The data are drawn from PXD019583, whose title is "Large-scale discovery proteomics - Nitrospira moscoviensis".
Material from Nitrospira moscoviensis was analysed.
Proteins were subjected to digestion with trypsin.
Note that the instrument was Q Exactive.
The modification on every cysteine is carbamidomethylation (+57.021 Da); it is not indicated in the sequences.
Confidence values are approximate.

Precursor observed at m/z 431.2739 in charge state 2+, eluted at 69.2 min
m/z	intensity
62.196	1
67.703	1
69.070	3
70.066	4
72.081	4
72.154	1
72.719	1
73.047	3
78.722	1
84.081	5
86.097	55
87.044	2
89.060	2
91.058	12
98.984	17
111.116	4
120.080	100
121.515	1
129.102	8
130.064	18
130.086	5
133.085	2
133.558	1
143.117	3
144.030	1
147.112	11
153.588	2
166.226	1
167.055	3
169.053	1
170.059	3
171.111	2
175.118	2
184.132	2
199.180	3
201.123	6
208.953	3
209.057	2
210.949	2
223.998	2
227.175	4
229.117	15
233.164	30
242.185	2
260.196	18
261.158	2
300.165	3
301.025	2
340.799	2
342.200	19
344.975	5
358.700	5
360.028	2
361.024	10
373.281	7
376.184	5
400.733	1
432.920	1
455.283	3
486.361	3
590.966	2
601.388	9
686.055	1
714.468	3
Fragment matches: {"84.081": "immonium K-NH3", "86.097": "immonium L/I", "120.080": "immonium F", "129.102": "y1-H2O", "130.086": "y1-NH3", "147.112": "y1", "199.180": "int II-CO", "201.123": "int LD-CO", "227.175": "int II", "229.117": "int LD", "233.164": "a2", "242.185": "y2-H2O", "260.196": "y2", "261.158": "b2", "342.200": "int LDI", "373.281": "y3", "376.184": "b3", "455.283": "int LDII", "486.361": "y4", "601.388": "y5", "714.468": "y6"}
Rank 1: FLDIILK
Certainty: high, 99%
Modified residues: none
Cleavages seen: 6 of 6
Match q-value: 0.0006
Protein match: histidine kinase (NITMOv2_0714, A0A0K2G890)
Residues: 410-416
Taxon: Nitrospira moscoviensis
Order not shown by the fragments: none